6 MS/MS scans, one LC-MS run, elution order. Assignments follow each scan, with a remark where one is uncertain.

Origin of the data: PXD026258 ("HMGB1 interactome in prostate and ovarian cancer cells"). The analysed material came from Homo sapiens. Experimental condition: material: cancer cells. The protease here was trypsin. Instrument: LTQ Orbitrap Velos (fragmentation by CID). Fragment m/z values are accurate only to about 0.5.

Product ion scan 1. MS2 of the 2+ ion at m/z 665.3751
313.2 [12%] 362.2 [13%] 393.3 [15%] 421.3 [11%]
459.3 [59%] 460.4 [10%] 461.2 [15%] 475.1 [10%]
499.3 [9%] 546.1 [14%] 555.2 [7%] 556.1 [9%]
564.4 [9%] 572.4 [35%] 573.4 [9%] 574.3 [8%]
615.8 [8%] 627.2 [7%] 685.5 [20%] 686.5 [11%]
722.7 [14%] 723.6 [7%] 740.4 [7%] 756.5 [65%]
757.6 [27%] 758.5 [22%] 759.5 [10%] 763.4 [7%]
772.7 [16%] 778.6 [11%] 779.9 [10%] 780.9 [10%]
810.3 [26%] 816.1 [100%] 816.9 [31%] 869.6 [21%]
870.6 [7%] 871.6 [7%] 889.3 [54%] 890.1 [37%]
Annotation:
362.2: y3
459.3: y4
460.4: y4 iso1
461.2: b4
564.4: y10 2+
572.4: y5
573.4: y5 iso1
574.3: b5
615.8: y11 2+
627.2: b6-H2O
685.5: y6
686.5: y6 iso1
740.4: b7-H2O
756.5: y7
757.6: y7 iso1
869.6: y8
870.6: y8 iso1
Peptide matches: {"VCEEIAIIPSKK": 0.90}
From protein: Small ribosomal subunit protein eS17 (RPS17, P08708) | Residues: 34-45

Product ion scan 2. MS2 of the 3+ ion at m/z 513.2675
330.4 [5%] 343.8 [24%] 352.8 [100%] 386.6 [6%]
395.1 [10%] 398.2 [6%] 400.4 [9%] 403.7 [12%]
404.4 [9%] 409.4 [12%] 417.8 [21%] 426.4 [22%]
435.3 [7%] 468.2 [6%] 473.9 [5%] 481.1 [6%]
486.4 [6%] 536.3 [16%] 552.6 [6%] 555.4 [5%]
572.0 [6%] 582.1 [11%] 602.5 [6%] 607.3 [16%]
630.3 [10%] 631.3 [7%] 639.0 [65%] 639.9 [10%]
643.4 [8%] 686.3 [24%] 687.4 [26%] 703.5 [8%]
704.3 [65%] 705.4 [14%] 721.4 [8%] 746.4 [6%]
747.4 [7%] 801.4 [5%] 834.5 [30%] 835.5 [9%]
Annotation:
343.8: y7-H2O 2+
352.8: y7 2+
417.8: b7 2+
426.4: y8 2+
435.3: y4
536.3: y5
572.0: b11-H2O 2+
607.3: y6
686.3: y7-H2O
687.4: b6
704.3: y7
705.4: y7 iso1
834.5: b7
835.5: b7 iso1
Peptide matches: {"MKLNISFPATGCQK": 0.90}
From protein: Small ribosomal subunit protein eS6 (RPS6, P62753) | Residues: 1-14

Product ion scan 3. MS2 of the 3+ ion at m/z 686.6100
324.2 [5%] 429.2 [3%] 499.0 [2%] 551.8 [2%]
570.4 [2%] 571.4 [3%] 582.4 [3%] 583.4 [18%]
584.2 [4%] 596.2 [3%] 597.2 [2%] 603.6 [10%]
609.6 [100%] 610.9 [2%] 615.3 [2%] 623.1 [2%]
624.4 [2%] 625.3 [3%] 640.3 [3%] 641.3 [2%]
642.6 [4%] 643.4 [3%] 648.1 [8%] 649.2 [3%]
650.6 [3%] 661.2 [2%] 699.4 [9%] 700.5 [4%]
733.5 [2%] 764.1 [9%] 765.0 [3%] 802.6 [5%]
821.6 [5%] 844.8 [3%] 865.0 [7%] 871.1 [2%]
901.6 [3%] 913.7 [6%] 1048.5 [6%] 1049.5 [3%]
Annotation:
603.6: y17-H2O 3+
609.6: y17 3+
648.1: y12 2+
699.4: y13 2+ or b14 2+
764.1: y14 2+
865.0: y16 2+
913.7: y17 2+
1048.5: b11
1049.5: b11 iso1
Peptide matches: {"ECPSDECGAGVFMASHFDR": 0.90}
From protein: Ubiquitin-ribosomal protein eS31 fusion protein (RPS27A, P62979) | Residues: 120-138

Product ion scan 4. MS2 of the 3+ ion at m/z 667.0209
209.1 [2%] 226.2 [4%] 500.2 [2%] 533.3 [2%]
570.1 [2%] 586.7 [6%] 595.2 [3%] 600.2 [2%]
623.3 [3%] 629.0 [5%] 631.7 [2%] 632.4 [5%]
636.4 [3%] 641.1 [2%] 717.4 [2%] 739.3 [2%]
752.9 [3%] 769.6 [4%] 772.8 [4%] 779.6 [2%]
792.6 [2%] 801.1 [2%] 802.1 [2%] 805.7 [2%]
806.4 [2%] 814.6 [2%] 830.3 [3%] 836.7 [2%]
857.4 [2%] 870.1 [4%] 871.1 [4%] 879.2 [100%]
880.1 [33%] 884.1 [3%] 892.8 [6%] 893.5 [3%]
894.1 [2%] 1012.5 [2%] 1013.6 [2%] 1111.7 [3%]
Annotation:
226.2: b2-NH3
533.3: y4
632.4: y5
802.1: y13 2+
879.2: y15 2+
1012.5: y8
1111.7: y9
Peptide matches: {"NKPGVYTKVCNYVSWIK": 0.90}
From protein: Serine protease 1 (PRSS1, P00760) | Residues: 224-240

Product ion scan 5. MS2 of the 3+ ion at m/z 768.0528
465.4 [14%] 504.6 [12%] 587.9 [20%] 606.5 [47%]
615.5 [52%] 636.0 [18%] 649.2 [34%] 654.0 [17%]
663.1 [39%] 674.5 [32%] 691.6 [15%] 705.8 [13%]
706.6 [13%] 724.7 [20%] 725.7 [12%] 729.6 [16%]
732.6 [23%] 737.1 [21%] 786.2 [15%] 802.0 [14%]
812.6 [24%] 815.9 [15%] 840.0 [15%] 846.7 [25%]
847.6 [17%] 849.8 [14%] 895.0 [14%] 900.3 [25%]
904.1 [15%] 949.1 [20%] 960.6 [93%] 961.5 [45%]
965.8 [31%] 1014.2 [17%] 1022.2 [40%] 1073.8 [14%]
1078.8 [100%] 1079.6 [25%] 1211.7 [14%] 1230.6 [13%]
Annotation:
606.5: b12-H2O 2+ or y11-H2O 2+
615.5: y11 2+ or b12 2+
674.5: y6
737.1: y14 2+
960.6: y9
961.5: y9 iso1
Peptide matches: {"ATVDMLQAEGGRIAQSAELADR": 0.40, "APPETQLQAVDSSENFQISLK": 0.05, "anything else": 0.55}

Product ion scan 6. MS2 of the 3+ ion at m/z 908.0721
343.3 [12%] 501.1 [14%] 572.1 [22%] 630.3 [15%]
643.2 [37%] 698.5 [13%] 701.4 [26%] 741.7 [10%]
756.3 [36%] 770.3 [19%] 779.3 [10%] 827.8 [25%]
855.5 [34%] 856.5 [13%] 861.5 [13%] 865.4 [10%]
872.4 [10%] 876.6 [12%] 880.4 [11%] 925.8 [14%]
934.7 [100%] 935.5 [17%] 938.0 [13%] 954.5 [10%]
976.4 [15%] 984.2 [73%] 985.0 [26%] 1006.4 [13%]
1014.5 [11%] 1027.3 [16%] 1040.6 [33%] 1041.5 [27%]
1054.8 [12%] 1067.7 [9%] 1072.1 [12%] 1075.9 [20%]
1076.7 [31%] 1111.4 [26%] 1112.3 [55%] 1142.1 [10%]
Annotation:
343.3: y3
501.1: b4
572.1: b5
630.3: y6
643.2: b6
698.5: y14 2+
701.4: y7
741.7: y15 2+ or y23 3+
756.3: b7
770.3: y16 2+
779.3: y24 3+
827.8: y17 2+
855.5: b8
856.5: b8 iso1
934.7: y19 2+
938.0: b19 2+
954.5: b9
976.4: y10
984.2: y20 2+
1040.6: y21 2+
1075.9: y22 2+ or b22 2+
1111.4: y23 2+
Peptide matches: {"[+42.0106]-DDDIAALVVDNGSGMCKAGFAGDDAPR": 0.90}
From protein: Actin, cytoplasmic 1 (ACTB, P60709) | Residues: 2-28